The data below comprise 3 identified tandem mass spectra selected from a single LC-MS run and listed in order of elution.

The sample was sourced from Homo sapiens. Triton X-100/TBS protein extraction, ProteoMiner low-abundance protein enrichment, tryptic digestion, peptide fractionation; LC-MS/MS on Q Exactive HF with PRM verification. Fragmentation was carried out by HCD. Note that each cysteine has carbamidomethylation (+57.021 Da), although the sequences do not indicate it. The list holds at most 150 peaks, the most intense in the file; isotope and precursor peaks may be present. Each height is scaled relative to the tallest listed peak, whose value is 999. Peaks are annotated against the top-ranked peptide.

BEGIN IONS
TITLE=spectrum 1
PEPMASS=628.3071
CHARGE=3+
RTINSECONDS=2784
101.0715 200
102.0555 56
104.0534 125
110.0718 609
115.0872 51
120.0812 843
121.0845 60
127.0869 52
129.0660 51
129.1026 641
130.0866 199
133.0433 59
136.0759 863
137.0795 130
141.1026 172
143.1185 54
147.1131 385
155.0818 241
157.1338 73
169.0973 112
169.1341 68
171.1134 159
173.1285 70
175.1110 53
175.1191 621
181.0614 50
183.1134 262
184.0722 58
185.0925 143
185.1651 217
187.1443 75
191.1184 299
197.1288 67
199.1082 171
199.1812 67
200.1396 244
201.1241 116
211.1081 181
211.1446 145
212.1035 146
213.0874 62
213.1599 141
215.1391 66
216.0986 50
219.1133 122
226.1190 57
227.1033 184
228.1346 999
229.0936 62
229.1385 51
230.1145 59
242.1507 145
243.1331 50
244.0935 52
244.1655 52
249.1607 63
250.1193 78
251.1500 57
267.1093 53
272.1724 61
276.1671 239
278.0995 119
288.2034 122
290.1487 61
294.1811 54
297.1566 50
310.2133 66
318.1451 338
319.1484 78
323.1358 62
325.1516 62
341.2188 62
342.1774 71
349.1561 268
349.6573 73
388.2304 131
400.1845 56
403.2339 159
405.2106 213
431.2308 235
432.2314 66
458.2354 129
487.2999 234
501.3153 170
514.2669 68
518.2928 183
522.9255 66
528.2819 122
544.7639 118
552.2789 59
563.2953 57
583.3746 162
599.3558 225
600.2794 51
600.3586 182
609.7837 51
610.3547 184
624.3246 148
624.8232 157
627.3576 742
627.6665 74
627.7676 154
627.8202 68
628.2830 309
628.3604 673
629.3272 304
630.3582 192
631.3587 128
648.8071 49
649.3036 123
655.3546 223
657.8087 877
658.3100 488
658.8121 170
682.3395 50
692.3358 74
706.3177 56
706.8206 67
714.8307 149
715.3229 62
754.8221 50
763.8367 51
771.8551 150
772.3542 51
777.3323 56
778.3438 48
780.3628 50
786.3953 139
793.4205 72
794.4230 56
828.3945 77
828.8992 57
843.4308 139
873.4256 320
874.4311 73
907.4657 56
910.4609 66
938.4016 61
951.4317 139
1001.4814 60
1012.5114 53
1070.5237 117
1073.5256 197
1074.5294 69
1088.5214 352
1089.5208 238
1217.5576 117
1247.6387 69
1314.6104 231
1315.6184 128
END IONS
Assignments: 175.12 is y1 | 276.17 is y2 | 405.21 is y3 | 518.29 is y4 | 655.35 is y5 | 786.40 is y6 | 873.43 is y7 | 1001.48 is y8 | 1088.52 is y9 | 544.76 is y9^2+ | 1217.56 is y10 | 1314.61 is y11 | 657.81 is y11^2+ | 714.83 is y12^2+ | 771.86 is y13^2+ | 828.39 is y14^2+ | 228.13 is b2 | 341.22 is b3 | 600.28 is y10-18^2+ | 648.81 is y11-18^2+ | 706.32 is y12-17^2+ | 211.11 is b2-17 | 552.28 is b5-17 | 200.14 is a2 | 342.18 is NLN internal | 101.07 is imm Q | 102.06 is imm E | 104.05 is imm M | 110.07 is imm H | 229.14 is b2 13C | 658.31 is y11^2+ 13C | 658.81 is y11^2+ 13C2 | 706.82 is y12-17^2+ 13C | 772.35 is y13^2+ 13C | 828.90 is y14^2+ 13C | 874.43 is y7 13C | 1089.52 is y9 13C | 1315.62 is y11 13C
What it could be: {"INLNNPESQSMHLETR": "near certain"}
Precursor mass error: -0.4 ppm
Cleavages seen: 14 of 15
Neutral mass: 1881.899 Da
Probable co-eluting peptide: NYM(+15.99)SNPSYNYEIVNR, charge 3, m/z 627.28; its peaks: 388.23 is y3 | 501.32 is y4 | 630.36 is y5 | 793.42 is y6 | 907.47 is y7 | 1070.52 is y8

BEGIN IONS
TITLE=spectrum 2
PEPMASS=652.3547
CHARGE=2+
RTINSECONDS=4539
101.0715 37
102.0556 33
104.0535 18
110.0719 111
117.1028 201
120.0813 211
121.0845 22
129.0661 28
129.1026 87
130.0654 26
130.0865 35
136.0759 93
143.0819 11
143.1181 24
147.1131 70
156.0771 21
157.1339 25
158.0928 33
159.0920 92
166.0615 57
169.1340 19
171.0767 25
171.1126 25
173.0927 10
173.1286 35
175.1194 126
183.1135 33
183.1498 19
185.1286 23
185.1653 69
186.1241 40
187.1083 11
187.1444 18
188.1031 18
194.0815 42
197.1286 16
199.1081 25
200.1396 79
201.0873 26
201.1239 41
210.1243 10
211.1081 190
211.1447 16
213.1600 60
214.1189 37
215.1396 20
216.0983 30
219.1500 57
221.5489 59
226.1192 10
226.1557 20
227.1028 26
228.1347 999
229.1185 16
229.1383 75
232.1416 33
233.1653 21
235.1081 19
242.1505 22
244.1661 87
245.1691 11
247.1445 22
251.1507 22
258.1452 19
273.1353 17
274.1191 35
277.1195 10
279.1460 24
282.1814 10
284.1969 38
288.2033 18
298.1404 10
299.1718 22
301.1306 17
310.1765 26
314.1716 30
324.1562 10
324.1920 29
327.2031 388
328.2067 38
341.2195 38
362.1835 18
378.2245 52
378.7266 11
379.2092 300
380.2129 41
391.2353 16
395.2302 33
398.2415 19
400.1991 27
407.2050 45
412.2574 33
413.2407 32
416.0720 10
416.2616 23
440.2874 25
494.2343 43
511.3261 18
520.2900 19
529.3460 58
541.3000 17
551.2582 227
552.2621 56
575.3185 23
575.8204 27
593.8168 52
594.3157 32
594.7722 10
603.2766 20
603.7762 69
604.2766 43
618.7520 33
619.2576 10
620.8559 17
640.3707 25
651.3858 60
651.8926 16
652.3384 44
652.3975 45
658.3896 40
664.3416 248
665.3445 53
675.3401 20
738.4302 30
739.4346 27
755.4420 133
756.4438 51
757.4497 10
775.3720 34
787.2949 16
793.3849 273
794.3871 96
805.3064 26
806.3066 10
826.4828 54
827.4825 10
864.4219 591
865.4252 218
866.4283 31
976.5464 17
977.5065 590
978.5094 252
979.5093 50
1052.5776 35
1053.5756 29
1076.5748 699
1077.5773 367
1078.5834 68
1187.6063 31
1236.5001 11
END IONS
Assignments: 175.12 is y1 | 232.14 is y2 | 379.21 is y3 | 494.23 is y4 | 551.26 is y5 | 664.34 is y6 | 793.38 is y7 | 864.42 is y8 | 977.51 is y9 | 1076.57 is y10 | 228.13 is b2 | 327.20 is b3 | 440.29 is b4 | 511.33 is b5 | 640.37 is b6 | 158.09 is y1-17 | 362.18 is y3-17 | 775.37 is y7-18 | 1187.61 is y11-17 | 593.82 is y11-18^2+ | 210.12 is b2-18 | 211.11 is b2-17 | 310.18 is b3-17 | 200.14 is a2 | 143.12 is IG-28 internal | 157.13 is LA-28 internal | 171.11 is IG internal | 173.09 is AE-28 internal | 185.13 is LA internal | 185.17 is VL-28 internal | 201.09 is AE internal | 213.16 is VL internal | 284.20 is VLA internal | 314.17 is LAE internal | 341.22 is QVL internal | 412.26 is QVLA internal | 413.24 is VLAE internal | 101.07 is imm Q | 102.06 is imm E | 120.08 is imm F | 121.08 is imm F 13C | 229.14 is b2 13C | 328.21 is b3 13C | 380.21 is y3 13C | 552.26 is y5 13C | 594.32 is y11-18^2+ 13C | 665.34 is y6 13C | 794.39 is y7 13C | 865.43 is y8 13C | 866.43 is y8 13C2 | 978.51 is y9 13C | 979.51 is y9 13C2 | 1077.58 is y10 13C | 1078.58 is y10 13C2
What it could be: {"VQVLAEIGDFGR": "near certain"}
Precursor mass error: +1.3 ppm
Cleavages seen: 10 of 11
Neutral mass: 1302.695 Da

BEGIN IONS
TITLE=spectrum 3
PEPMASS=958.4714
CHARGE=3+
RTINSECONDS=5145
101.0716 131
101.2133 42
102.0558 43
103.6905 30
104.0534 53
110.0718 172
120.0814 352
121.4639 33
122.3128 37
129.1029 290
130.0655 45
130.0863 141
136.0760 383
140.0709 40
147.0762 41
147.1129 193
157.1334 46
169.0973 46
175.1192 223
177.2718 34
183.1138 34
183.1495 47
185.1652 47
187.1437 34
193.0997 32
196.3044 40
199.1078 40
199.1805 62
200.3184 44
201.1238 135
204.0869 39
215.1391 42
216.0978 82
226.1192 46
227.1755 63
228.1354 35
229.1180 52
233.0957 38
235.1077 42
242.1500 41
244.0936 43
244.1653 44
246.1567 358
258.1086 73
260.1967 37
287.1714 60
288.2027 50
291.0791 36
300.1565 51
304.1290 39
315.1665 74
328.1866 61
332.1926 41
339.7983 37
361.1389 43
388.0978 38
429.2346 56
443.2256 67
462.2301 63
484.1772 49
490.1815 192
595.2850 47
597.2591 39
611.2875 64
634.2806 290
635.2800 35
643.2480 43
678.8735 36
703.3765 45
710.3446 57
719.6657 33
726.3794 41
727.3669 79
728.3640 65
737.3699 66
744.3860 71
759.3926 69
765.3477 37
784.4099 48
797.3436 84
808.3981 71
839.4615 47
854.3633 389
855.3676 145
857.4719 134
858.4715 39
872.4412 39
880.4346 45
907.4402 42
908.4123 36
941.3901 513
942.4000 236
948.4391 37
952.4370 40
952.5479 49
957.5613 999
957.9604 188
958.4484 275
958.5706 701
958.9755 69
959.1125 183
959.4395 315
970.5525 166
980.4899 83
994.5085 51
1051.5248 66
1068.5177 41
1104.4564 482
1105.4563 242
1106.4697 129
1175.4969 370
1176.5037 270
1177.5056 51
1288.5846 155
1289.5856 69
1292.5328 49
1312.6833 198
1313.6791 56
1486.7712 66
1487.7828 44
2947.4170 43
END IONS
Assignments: 175.12 is y1 | 246.16 is y2 | 462.23 is y4 | 634.28 is y6 | 797.34 is y7 | 854.36 is y8 | 941.39 is y9 | 1104.46 is y10 | 1175.50 is y11 | 1288.58 is y12 | 216.10 is b3 | 315.17 is b4 | 443.23 is b5 | 744.39 is b8 | 857.47 is b9 | 970.55 is b10 | 726.38 is b8-18 | 727.37 is b8-17 | 839.46 is b9-18 | 952.55 is b10-18 | 287.17 is a4 | 183.11 is SL-18 internal | 187.14 is TL-28 internal | 199.18 is LL-28 internal | 201.12 is SL internal | 215.14 is TL internal | 227.18 is LL internal | 228.14 is VQ internal | 235.11 is AY internal | 244.09 is NE internal | 101.07 is imm Q | 102.06 is imm E | 136.08 is imm Y | 635.28 is y6 13C | 728.36 is b8-17 13C | 855.37 is y8 13C | 858.47 is b9 13C | 942.40 is y9 13C | 1105.46 is y10 13C | 1176.50 is y11 13C | 1177.51 is y11 13C2 | 1289.59 is y12 13C
What it could be: {"TGGVQSTLLLNNEGSLLAYSGYGDTDAR picked at isotope +1": "very likely"}
Cleavages seen: 16 of 27
Neutral mass: 2872.392 Da (M+1 peak)